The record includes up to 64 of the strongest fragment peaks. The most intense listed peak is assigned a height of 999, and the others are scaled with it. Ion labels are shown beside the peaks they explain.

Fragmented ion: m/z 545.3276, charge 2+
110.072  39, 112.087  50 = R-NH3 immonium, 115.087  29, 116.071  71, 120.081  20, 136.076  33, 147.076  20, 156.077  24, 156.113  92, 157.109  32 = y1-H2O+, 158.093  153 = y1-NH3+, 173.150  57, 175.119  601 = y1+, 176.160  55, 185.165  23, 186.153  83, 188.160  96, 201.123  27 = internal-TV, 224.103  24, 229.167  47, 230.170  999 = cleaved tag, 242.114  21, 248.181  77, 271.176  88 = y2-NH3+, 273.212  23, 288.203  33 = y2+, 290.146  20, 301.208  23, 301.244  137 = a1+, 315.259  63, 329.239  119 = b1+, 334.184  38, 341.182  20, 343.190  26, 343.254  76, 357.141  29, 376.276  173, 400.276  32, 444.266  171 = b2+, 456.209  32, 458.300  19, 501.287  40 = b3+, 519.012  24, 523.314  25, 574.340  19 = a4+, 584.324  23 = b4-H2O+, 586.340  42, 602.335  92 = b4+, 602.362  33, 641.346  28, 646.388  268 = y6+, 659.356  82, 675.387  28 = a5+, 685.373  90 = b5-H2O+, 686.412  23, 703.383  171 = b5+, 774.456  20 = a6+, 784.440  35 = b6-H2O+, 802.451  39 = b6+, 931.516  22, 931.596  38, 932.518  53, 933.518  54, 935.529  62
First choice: [TMT6plex]-VDGTTVLR (confidence 99%)
Mods: a TMT 6/10/11-plex tag on the N-terminus
Monoisotopic mass: 1088.6393 Da
Mass error: +1.3 ppm
Explained intensity: 63%
Cleavages seen: 7 of 7
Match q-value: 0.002
Measured neutral mass: 1088.641 Da

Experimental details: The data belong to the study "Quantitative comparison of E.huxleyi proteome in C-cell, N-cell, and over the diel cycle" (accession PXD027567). Organism of origin: Emiliania huxleyi. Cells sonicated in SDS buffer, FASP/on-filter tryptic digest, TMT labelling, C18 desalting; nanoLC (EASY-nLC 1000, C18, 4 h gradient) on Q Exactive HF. Protease used: trypsin. Run on Q Exactive HF, fragmented with HCD.